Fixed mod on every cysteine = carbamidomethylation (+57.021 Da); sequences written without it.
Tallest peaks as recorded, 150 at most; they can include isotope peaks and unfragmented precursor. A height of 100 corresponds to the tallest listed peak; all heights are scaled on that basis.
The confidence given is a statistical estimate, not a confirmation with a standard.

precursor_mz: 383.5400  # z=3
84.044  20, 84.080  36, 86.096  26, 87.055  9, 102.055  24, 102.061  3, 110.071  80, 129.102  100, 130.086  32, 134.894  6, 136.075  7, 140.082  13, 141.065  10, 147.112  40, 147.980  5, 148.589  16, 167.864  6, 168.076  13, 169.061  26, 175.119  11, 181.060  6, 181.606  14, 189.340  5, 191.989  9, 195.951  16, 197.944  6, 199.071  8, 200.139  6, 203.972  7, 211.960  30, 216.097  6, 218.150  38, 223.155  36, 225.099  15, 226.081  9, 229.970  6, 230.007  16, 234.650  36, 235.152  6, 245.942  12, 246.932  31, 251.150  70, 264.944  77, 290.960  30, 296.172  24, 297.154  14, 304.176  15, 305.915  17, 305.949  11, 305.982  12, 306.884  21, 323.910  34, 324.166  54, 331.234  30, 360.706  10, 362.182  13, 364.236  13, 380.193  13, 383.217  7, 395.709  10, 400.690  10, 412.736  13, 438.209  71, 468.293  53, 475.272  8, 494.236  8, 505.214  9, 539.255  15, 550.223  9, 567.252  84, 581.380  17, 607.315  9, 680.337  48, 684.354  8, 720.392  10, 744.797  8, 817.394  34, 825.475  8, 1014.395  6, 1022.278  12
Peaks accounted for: 147.11 [y1 +K], 218.15 [y2 +A], 331.23 [y3 +L], 468.29 [y4 +H], 234.65 [y4++], 581.38 [y5 +L], 412.74 [y7++ +NE], 169.06 [b2 +[Gln->pyro-Glu]-QG], 226.08 [b3 +G], 129.10 [y1-H2O], 130.09 [y1-NH3], 200.14 [y2-H2O], 550.22 [b6-H2O], 400.69 [b8-H2O++], 84.04 [a1], 141.07 [a2], 362.18 [ELH-H2O internal], 364.24 [LHL internal], 380.19 [ELH internal], 494.24 [NELH internal], 84.08 [K-NH3 immonium], 86.10 [L/I immonium], 87.06 [N immonium], 102.06 [E immonium], 110.07 [H immonium], 235.15 [y4++ 13C]
Top hit: [Gln->pyro-Glu]-QGGVNELHLAK
Posterior probability: 99%
Molecular formula: C50H81N15O16
Precursor mass error: -0.3 ppm
Share of listed intensity explained: 40%
Protein's organism: Treponema denticola
Residues whose order the peaks leave open: Q1-G2, N5-E6

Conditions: Enzyme used for proteolysis: trypsin. The data come from LTQ Orbitrap. Where isotope peaks gave a fragment's charge, it was converted to its singly charged m/z.